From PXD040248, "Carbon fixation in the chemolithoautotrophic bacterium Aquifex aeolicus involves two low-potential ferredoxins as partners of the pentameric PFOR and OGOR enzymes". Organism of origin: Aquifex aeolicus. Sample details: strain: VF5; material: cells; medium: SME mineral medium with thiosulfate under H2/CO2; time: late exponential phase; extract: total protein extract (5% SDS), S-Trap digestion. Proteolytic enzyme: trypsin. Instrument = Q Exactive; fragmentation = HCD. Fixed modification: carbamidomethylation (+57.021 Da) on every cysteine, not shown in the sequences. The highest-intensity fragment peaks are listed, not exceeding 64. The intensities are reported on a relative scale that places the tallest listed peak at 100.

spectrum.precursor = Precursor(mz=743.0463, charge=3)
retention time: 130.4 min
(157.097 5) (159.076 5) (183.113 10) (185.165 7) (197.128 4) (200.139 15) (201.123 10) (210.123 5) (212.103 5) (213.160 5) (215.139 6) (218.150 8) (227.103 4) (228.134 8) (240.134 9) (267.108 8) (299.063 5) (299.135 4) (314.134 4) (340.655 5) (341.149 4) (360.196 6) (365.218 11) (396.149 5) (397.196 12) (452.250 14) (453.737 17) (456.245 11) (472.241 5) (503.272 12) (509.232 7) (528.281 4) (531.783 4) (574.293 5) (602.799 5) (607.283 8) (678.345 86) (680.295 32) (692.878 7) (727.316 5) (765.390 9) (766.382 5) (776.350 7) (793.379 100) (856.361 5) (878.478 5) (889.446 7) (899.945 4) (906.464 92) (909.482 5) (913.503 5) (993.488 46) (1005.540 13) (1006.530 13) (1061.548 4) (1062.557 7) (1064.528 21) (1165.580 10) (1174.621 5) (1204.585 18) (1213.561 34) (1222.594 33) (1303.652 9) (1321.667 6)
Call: HEEINGLLVGTASLDPESFAK
Confidence: 98%
Lower-ranked matches: -
Chemical formula: C98H155N25O34; Theoretical neutral mass: 2226.1168 Da; Mass error: +0.1 ppm; Backbone bonds with an ion: 15 of 20; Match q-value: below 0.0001; Neutral mass: 2226.117 Da; Order taken from the database: H1-E2, N5-G6, L14-D15, P16-E17, A20-K21
Interpreted peaks:
m/z 157.097: int. VG
m/z 159.076: int. GT
m/z 183.113: y3^2
m/z 185.165: int. LV-CO
m/z 200.139: y2-H2O
m/z 201.123: y2-NH3
m/z 213.160: int. LV
m/z 218.150: y2
m/z 227.103: int. PE
m/z 228.134: int. IN
m/z 267.108: b2
m/z 314.134: int. PES
m/z 340.655: b6^2
m/z 365.218: y3
m/z 396.149: b3
m/z 397.196: b7^2
m/z 452.250: y4
m/z 453.737: b8^2
m/z 503.272: b9^2
m/z 509.232: b4
m/z 531.783: b10^2
m/z 602.799: y12-H2O^2
m/z 678.345: y6
m/z 680.295: b6
m/z 765.390: a7
m/z 766.382: b15-H2O^2
m/z 776.350: b7-NH3
m/z 793.379: b7
m/z 878.478: a8
m/z 889.446: b8-NH3
m/z 906.464: b8
m/z 993.488: y9
m/z 1005.540: b9
m/z 1062.557: b10
m/z 1064.528: y10
m/z 1165.580: y11
m/z 1204.585: y12-H2O
m/z 1222.594: y12
m/z 1303.652: b13-H2O
m/z 1321.667: b13